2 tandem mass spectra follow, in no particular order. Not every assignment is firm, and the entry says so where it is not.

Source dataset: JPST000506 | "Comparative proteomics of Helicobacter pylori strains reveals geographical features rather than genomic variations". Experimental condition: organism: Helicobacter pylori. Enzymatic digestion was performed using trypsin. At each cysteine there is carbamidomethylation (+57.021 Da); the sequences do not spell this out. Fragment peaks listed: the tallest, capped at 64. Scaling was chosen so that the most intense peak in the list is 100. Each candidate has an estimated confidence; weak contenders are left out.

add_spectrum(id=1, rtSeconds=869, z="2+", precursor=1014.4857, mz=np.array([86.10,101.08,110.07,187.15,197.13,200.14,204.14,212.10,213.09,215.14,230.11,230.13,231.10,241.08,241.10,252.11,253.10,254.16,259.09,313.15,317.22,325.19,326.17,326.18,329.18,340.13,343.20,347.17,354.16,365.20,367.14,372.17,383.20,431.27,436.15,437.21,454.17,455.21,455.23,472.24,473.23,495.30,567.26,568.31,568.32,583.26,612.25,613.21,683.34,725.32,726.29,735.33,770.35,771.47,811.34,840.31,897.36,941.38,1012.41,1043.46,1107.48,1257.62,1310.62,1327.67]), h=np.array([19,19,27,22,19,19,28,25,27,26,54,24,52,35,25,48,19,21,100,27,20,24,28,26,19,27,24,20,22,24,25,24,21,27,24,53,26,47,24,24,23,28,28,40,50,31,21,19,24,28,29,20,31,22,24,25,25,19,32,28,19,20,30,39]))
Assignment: EEITQVATISAN[Deamidated]SDHNIGK
How sure: favoured, 70%
Lower-ranked matches: EEITQVATISANSDHNIGK selected as M+1 (outside chance, 15%)
Organism: Helicobacter pylori
Peak assignments, taking the likeliest candidate: 86.10 (L/I immonium), 204.14 (y2), 231.10 (a2), 241.08 (b2-H2O), 259.09 (b2), 317.22 (y3), 325.19 (int. ITQ-H2O), 329.18 (int. TQV), 340.13 (int. SDH), 343.20 (int. ITQ), 354.16 (b3-H2O), 365.20 (int. HNI), 367.14 (int. DHN), 372.17 (b3), 431.27 (y4), 454.17 (int. SDHN), 455.21 (b4-H2O), 472.24 (int. EITQ), 473.23 (b4), 568.32 (y5), 583.26 (b5-H2O), 683.34 (y6), 770.35 (y7), 1043.46 (y10), 1257.62 (y12), 1310.62 (y13-H2O), 1327.67 (b13-H2O)

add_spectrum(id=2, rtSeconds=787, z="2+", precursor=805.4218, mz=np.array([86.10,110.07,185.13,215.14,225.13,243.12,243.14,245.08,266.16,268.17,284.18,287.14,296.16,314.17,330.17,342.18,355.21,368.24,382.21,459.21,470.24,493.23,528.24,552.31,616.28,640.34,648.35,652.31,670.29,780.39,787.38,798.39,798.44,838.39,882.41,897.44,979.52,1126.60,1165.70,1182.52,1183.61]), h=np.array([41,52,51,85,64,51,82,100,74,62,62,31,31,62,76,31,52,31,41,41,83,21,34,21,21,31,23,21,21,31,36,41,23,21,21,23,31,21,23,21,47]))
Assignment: ELAIGGTAVGTGLN[Deamidated]AHK
How sure: secure, 98%
Precursor mass error: -11.2 ppm; Share of listed intensity explained: 44%; Organism: Helicobacter pylori
Peak assignments: 110.07 (H immonium), 215.14 (a2), 225.13 (b2-H2O), 266.16 (y2-H2O), 284.18 (y2), 287.14 (int. GGTA), 296.16 (b3-H2O), 314.17 (b3), 355.21 (y3), 470.24 (y4), 640.34 (y6), 780.39 (y8-H2O), 798.39 (y8), 1126.60 (y12), 1183.61 (y13)